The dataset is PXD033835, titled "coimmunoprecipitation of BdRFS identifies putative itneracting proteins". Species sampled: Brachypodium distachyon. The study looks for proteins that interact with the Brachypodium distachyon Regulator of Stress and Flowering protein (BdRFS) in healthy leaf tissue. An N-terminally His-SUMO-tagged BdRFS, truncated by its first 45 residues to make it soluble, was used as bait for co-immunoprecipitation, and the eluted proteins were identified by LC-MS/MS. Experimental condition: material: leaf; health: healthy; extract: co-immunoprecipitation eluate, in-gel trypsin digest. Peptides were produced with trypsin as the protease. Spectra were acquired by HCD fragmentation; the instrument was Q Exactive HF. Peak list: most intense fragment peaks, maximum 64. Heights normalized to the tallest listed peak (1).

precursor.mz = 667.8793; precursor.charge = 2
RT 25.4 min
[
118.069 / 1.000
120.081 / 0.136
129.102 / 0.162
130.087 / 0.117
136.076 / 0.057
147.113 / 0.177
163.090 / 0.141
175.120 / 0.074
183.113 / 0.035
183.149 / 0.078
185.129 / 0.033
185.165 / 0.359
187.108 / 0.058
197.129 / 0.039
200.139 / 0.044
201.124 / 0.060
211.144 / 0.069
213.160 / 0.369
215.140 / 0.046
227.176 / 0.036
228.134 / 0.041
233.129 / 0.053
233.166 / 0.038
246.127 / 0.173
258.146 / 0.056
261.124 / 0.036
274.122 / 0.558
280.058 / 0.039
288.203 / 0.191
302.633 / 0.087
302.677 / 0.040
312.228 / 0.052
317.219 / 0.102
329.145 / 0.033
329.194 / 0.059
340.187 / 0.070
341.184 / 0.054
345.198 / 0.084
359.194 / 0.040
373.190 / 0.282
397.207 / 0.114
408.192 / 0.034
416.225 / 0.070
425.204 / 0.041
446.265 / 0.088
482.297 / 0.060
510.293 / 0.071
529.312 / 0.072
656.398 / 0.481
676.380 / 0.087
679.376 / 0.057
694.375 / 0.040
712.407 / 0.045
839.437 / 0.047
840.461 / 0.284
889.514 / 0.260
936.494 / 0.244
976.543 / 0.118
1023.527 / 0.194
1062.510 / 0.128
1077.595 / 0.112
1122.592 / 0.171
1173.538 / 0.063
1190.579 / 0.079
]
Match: VIVSPYFLSPGR
Match confidence: 0.99
Modifications: none; Formula: C64H99N15O16; Calculated mass: 1333.7394 Da; Share of listed intensity explained: 25%; Precursor neutral mass: 1333.744 Da; Order taken from the database: V1-I2, P10-G11
Interpreted peaks:
b2	213.160
a2	185.165
y8	936.494
y9	1023.527
y10	1122.592
imm F	120.081
y6	676.380
y1	175.120
y5	529.312
y4	416.225
y3	329.194
imm Y	136.076
b3	312.228
y7	839.437
int(PYF)	408.192